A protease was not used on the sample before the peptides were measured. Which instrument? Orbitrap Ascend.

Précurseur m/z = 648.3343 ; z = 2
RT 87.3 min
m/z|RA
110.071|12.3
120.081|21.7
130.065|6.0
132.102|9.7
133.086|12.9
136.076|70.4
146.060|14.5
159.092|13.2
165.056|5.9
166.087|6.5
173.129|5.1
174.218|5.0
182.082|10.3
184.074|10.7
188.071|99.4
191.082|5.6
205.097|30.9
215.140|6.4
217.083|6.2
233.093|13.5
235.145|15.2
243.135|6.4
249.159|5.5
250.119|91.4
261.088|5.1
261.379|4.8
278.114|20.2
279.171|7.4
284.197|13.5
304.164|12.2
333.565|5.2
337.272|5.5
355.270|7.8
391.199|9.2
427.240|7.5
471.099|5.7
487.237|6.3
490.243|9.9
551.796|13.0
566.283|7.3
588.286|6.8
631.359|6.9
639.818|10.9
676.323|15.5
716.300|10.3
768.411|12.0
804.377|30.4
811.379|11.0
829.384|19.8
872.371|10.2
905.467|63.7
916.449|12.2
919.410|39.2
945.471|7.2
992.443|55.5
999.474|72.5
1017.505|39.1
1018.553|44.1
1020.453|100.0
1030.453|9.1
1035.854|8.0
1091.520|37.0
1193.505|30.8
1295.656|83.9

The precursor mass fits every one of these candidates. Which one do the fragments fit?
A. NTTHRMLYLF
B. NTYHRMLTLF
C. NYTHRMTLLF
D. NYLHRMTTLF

Answer D: NYLHRMTTLF. b and y ions that find a matching peak: 3 for A, 4 for B, 5 for C and 9 for D.

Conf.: 0.99
Labelled peaks: Imm-H at 110.07 | Imm-F at 120.08 | Imm-Y at 136.08 | y1 at 166.09 | a2 at 250.12 | b2-NH3 at 261.09 | b2 at 278.11 | y2 at 279.17 | b3 at 391.20 | precursor-NH3^2 at 639.82 | y6 at 768.41 | y7 at 905.47 | b7 at 916.45 | b8 at 1017.51 | y8 at 1018.55 | precursor at 1295.66
Looks chimeric with: NYTDQWERW, 2+, precursor 649.28. Ions: y1 at 205.10 | y3 at 490.24 | y4 at 676.32 | y5 at 804.38 | y6 at 919.41 | y7 at 1020.45